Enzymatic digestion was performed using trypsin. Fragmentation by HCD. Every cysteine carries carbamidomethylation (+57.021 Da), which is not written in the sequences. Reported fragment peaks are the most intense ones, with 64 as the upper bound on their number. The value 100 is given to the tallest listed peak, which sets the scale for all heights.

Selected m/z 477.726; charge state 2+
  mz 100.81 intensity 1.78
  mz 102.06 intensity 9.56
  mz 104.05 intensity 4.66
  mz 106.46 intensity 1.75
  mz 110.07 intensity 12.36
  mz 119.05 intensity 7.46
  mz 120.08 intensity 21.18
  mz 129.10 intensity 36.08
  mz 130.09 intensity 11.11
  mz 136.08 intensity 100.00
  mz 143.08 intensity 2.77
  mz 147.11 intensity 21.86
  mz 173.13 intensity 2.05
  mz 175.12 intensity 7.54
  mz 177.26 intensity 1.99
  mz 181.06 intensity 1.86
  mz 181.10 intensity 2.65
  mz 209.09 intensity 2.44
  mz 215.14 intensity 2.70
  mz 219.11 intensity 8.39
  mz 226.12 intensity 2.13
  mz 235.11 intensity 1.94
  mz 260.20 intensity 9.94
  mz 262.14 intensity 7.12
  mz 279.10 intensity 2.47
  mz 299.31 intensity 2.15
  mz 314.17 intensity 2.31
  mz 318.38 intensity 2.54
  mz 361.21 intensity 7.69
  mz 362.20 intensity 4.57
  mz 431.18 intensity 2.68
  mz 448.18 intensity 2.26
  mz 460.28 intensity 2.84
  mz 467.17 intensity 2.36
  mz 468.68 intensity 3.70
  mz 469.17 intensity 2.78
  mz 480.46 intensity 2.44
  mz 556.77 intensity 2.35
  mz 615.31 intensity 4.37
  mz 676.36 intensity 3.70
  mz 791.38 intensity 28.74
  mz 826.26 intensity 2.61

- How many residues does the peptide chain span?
  8 amino acid residues.

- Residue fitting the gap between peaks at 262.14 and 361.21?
  Measured gap 99.07 versus residue mass 99.07: a match to valine (V).

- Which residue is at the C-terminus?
  K = lysine.

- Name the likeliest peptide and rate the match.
  1) YN[Deamidated]SEVVDK	99%

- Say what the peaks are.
  y1 147.11 | y2 262.14 | y3 361.21 | y4 460.28 | y6 676.36 | y7 791.38 | b2 279.10 | y1-H2O 129.10 | y1-NH3 130.09 | VVD internal 314.17 | N[Deamidated]SEV internal 431.18 | E immonium 102.06 | Y immonium 136.08

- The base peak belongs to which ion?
  The peak at m/z 136.08 is Y immonium: the immonium ion of tyrosine.